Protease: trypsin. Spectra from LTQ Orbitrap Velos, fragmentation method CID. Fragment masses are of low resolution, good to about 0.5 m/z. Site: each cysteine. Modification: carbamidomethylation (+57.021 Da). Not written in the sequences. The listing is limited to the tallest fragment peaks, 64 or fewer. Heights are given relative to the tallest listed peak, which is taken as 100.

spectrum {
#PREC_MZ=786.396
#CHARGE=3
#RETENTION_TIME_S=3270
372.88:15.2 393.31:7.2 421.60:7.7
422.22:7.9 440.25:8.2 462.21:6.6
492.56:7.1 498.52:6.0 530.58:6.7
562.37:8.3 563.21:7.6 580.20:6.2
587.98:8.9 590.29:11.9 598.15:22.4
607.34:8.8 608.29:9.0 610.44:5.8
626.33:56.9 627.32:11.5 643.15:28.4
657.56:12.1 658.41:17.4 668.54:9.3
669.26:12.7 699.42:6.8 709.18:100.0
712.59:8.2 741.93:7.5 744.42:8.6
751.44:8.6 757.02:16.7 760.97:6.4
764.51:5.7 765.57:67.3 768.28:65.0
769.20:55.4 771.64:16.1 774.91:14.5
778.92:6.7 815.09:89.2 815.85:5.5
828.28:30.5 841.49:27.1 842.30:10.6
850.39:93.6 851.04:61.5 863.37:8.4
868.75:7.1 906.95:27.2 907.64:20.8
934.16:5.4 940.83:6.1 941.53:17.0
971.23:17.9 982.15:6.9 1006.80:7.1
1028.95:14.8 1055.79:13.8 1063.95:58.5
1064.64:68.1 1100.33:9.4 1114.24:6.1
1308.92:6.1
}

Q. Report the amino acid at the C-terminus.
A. R = arginine.

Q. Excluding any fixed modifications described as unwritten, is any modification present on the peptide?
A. None to report.

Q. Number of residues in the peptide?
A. 21 amino acid residues.

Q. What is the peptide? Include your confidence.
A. MVADQIAVLNQDFAPHDVAFR
ID confidence: firm, 99%
Alternative assignments: nothing close

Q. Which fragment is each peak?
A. y6^2 372.88; y3 393.31; y10^2 587.98; y5-17 590.29; y5 607.34; b6 658.41; y12^2 709.18; y6 744.42; y13^2 765.57; y14^2 815.09; y7 841.49; y7 13C 842.30; y15^2 850.39; y16^2 906.95; b9 941.53; y17^2 971.23; y18^2 1028.95; y19^2 1063.95